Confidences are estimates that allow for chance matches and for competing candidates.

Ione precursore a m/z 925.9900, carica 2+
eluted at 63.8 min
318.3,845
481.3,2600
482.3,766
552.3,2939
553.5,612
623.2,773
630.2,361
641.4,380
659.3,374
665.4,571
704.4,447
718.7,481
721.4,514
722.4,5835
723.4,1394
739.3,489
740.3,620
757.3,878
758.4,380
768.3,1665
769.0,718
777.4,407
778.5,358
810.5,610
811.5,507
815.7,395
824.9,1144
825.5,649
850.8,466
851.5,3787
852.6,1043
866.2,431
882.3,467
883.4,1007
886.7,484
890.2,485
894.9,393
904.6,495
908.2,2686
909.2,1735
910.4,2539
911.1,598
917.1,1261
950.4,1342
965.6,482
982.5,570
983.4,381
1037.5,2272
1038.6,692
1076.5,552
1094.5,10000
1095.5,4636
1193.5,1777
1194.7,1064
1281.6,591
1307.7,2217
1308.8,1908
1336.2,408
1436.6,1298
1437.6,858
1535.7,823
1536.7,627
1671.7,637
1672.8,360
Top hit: TTIVENVGSVEGLAYHR(+6.02)
Chance of being right: 99%
PTMs: a heavy SILAC label on R17
Monoisotopic mass: 1849.9630 Da
Intensity explained: 76%
Backbone bonds with an ion: 14 of 16
From protein: Prolow-density lipoprotein receptor-related protein 1 (Lrp1, Q91ZX7)
Position in protein: 2277-2293
Taxon: Mus musculus
What each peak is: 318.3: y2 | 481.3: y3 | 482.3: y3 M+1 | 552.3: y4 | 553.5: y4 M+1 | 630.2: a6 | 641.4: b6-NH3 | 665.4: y5 | 704.4: y6-H2O | 722.4: y6 | 723.4: y6 M+1 | 739.3: b7-H2O | 740.3: b7-NH3 | 757.3: b7 | 758.4: b7 M+1 | 768.3: y14++ | 824.9: y15++ | 851.5: y7 | 852.6: y7 M+1 | 883.4: b9-H2O | 917.1: parent-H2O++ | 950.4: y8 | 982.5: b10-H2O | 1037.5: y9 | 1038.6: y9 M+1 | 1076.5: y10-H2O | 1094.5: y10 | 1095.5: y10 M+1 | 1193.5: y11 | 1194.7: y11 M+1 | 1281.6: b13-H2O | 1307.7: y12 | 1308.8: y12 M+1 | 1436.6: y13 | 1437.6: y13 M+1 | 1535.7: y14 | 1536.7: y14 M+1

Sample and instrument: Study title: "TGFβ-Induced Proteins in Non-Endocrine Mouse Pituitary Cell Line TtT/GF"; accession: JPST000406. The biological source of the sample is Mus musculus. Recorded for this sample: strain: TtT/GF; material: cultured cells; silac mix: vehicle (light) and TGFβ (heavy); fraction: fraction 9. Proteolysis was carried out with trypsin. The data come from LTQ Orbitrap. Fragment tolerance: 0.5 m/z.